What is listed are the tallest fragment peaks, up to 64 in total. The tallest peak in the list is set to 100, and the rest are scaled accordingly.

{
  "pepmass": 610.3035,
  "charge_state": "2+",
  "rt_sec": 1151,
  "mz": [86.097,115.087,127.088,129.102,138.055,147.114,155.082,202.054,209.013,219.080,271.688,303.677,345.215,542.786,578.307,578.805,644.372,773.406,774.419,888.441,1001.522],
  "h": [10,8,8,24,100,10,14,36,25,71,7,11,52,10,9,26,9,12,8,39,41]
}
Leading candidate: AM[Oxidation]LDENGKPTK - 99%
Modifications: oxidation on M2; Formula: C50H86N14O19S; Backbone bonds with an ion: 6 of 10; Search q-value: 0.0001
Assigned peaks:
| m/z | ion |
|---|---|
| 86.097 | immonium L/I |
| 129.102 | y1-H2O+ |
| 147.114 | y1+ |
| 155.082 | b2-CH4SO+ |
| 219.080 | b2+ |
| 345.215 | y3+ |
| 578.307 | parent-CH4SO++ |
| 644.372 | y6+ |
| 773.406 | y7+ |
| 888.441 | y8+ |
| 1001.522 | y9+ |

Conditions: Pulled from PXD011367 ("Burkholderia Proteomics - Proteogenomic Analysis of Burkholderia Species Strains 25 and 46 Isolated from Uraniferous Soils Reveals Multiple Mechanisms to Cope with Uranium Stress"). Sample source (organism): Burkholderia sp. H5.7(2011). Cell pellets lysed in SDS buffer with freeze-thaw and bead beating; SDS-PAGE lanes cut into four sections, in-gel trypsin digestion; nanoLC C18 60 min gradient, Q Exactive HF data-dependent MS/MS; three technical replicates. Experimental condition: strain: SRS-46; genome: SAMN08567954; material: cells; treatment: untreated (no uranium); dose: 0 µM uranium; time: 1 day; medium: 4 M medium with 0.04% yeast extract. The digesting enzyme was trypsin.